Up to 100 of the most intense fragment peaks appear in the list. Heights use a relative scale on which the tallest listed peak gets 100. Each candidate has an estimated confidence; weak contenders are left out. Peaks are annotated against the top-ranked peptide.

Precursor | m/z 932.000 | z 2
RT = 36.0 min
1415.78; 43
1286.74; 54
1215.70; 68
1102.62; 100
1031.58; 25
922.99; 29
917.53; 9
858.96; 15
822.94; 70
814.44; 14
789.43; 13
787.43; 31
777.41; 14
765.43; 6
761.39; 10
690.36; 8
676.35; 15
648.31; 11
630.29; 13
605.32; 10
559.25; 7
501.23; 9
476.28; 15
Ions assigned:
1102.62	y10
822.94	y16(2+)
1215.70	y11
1286.74	y12
1415.78	y13
787.43	y15(2+)
922.99	parent-H2O(2+)
1031.58	y9
858.96	b17(2+)
476.28	y4
676.35	y6
814.44	y16-NH3(2+)
630.29	b7-H2O
789.43	y7
648.31	b7
761.39	b8
605.32	y5
917.53	y8
559.25	b6-H2O
Suggested sequence: FAAGTEAIANKLAELSEK, 99%
Mods: none
Calculated mass: 1861.9785 Da
Bond coverage: 13 of 17
From protein: Phosphoglycerate kinase 1, chloroplastic (PGK1, Q9LD57)
Residues: 407-424
Taxon: Arabidopsis thaliana
Neutral mass: 1861.985 Da
Stretches of unproven order: F1-A2, G4-T5, L15-E17

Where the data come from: Origin (species): Arabidopsis thaliana. Experimental condition: strain: Col-0; time: 2.5 weeks growth; medium: soil, 16 hour photoperiod. For digestion, trypsin was used. Analysis was carried out on Q Exactive.